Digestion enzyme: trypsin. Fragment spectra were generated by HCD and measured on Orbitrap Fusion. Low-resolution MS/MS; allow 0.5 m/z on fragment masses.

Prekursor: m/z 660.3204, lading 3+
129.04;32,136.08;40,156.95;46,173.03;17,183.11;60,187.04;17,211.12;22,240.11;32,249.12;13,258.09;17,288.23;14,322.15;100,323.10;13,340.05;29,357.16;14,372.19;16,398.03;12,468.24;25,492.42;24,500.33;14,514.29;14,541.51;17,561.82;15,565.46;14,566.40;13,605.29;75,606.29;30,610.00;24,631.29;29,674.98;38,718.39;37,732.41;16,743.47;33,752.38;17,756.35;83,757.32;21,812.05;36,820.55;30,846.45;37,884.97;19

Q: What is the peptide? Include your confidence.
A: {"(pyro)-QVEQYMSFHKLPADFR": 0.99}

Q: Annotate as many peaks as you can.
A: 136.08 (imm Y) | 183.11 (a2) | 211.12 (b2) | 322.15 (y2) | 340.05 (b3) | 468.24 (b4) | 492.42 (y8^2) | 605.29 (y5) | 606.29 (y5 13C) | 631.29 (b5 or b10^2) | 674.98 (y11^2) | 718.39 (y6) | 756.35 (y12^2) | 820.55 (y13^2 or b14-18^2) | 846.45 (y7) | 884.97 (y14^2)

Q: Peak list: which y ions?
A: y2, y5, y6, y7, y8, y11, y12 and y14.